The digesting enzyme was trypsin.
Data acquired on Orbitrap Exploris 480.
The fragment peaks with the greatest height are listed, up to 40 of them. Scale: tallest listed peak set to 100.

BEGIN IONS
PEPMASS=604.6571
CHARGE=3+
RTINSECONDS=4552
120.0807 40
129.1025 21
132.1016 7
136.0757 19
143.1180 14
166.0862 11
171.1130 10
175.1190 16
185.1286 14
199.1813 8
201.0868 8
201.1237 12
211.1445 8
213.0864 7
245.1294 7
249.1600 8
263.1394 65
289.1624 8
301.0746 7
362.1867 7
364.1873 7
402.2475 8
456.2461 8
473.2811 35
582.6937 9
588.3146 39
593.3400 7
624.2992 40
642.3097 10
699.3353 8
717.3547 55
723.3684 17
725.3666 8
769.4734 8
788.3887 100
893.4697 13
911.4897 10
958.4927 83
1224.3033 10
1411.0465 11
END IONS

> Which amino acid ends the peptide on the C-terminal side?
R (arginine).

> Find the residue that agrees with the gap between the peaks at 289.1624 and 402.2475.
The observed gap, 113.0851, agrees with the residue mass of leucine or isoleucine (L/I), 113.0841.

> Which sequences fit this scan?
  PDASLGTVLGIAEDALNR, probability 0.99

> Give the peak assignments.
788.3887 y(7); 958.4927 y(9); 717.3547 y(6); 624.2992 b(7)-H2O; 588.3146 y(5); 473.2811 y(4); 723.3684 b(8)-H2O; 175.1190 y(1); 143.1180 internal LG-CO; 185.1286 internal IA; 893.4697 b(10)-H2O; 201.1237 internal SL; 642.3097 b(7); 171.1130 internal LG; 911.4897 b(10); 289.1624 y(2); 402.2475 y(3); 699.3353 y(6)-H2O; 201.0868 internal AE; 213.0864 b(2)

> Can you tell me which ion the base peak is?
mz=788.3887; ion=y(7); description=the last 7 residues (AEDALNR), charge 1+

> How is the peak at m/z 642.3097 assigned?
What appears at m/z 642.3097 is b(7), namely the first 7 residues (PDASLGT), charge 1+.

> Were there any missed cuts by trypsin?
No, none.

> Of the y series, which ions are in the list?
y1, y2, y3, y4, y5, y6, y7 and y9.